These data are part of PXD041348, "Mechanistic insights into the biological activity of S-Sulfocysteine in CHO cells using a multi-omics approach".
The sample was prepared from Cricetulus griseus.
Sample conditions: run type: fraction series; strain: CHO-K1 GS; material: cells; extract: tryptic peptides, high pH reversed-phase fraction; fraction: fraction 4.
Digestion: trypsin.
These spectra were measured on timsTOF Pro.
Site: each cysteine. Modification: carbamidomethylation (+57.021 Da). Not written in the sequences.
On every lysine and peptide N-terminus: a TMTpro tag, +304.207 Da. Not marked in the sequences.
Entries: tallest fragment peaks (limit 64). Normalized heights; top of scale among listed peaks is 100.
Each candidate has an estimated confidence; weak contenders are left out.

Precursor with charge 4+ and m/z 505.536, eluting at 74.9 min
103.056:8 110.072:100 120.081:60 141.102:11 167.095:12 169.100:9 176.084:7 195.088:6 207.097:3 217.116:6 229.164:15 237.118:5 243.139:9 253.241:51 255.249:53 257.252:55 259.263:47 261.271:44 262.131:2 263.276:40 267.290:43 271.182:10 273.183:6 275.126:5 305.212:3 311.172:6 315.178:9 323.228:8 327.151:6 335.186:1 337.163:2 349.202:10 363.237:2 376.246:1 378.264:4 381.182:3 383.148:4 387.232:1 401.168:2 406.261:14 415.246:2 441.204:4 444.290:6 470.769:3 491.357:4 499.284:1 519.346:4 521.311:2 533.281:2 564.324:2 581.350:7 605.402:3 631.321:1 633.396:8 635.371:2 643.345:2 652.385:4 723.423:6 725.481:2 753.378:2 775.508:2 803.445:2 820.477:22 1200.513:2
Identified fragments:
- 110.072: imm. H
- 120.081: imm. F
- 820.477: y8
- 406.261: b1
- 633.396: b3
- 581.350: y5
- 444.290: y4
- 723.423: y7
- 491.357: a2
- 652.385: y6
- 378.264: a1
- 519.346: b2
- 305.212: whole tag
- 533.281: int PAAHGV
- 564.324: y5-NH3
- 337.163: int AAHG
- 803.445: y8-NH3
Best candidate: TLNFGPQHPAAHGVLR
Posterior probability: 0.95
Lower-ranked matches: -
Modified residues: only the fixed ones; Molecular formula: C85[13C]7H144N26[15N]2O23; Calculated mass: 2018.1135 Da; Matched intensity: 32%; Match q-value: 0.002; Measured neutral mass: 2018.115 Da; Residues whose order the peaks leave open: F4-H8, G13-R16